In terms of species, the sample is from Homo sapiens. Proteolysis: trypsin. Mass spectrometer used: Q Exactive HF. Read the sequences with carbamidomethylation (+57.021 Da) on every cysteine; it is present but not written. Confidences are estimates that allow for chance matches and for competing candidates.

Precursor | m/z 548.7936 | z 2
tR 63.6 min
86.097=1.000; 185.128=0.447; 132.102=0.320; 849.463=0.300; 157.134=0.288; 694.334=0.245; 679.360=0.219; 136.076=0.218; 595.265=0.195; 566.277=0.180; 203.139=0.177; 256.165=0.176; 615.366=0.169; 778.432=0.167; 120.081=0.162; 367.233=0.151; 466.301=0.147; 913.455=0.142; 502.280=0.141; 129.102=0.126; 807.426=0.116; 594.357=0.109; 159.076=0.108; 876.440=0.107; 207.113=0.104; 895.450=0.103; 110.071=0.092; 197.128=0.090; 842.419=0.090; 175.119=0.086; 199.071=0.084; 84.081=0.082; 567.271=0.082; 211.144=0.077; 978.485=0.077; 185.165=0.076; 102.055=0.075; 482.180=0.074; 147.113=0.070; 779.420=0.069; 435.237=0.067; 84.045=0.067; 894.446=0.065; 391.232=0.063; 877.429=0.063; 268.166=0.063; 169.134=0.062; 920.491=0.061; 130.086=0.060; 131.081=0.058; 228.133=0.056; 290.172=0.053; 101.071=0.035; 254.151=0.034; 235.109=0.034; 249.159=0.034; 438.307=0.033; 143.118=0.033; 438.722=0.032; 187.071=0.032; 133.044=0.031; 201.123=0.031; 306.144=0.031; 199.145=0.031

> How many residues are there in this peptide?
10 residues long.

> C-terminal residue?
Leucine or isoleucine (L/I)

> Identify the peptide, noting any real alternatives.
CSPHLVLSAL
Match probability: 0.99
Close rivals: none

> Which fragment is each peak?
mz,ion
132.102,y1+
203.139,y2+
290.172,y3+
482.180,b4+
595.265,b5+
694.334,b6+
807.426,b7+
894.446,b8+
185.128,y2-H2O+
876.440,b8-H2O+
438.722,b8-H2O++
133.044,a1+
567.271,a5+
779.420,a7+
435.237,internal SPHL
86.097,immonium L/I
110.071,immonium H

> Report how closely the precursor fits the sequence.
Calculation gives m/z 548.7946, hence an error of -1.8 ppm.

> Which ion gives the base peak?
m/z 86.097 represents immonium L/I, namely the immonium ion of leucine or isoleucine.